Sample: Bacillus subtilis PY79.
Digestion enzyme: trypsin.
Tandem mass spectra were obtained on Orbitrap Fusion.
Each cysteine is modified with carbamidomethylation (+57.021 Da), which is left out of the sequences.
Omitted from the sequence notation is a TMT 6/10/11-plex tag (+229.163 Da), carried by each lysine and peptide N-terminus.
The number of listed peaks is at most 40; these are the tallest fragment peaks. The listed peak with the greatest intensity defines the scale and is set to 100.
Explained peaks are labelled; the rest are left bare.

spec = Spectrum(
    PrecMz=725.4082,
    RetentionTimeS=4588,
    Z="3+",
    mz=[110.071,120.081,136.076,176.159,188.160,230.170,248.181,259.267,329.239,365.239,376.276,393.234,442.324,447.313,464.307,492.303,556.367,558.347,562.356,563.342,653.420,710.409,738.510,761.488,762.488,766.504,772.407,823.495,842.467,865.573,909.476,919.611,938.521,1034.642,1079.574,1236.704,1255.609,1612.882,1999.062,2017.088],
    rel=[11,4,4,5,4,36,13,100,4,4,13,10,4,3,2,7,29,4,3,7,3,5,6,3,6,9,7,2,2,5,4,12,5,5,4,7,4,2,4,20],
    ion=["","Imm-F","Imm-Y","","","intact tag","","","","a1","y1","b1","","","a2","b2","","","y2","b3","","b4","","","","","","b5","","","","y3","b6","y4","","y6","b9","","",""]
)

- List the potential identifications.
  YVAFLDSDDKWK
Confidence: very strong

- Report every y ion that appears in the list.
  y1, y2, y3, y4 and y6.

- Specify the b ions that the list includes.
  b1, b2, b3, b4, b5, b6 and b9.

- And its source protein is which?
  Putative teichuronic acid biosynthesis glycosyltransferase TuaG (tuaG, O32268), residues 89 to 100.

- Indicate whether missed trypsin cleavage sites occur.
  No cut occurred after K10, so the count is 1.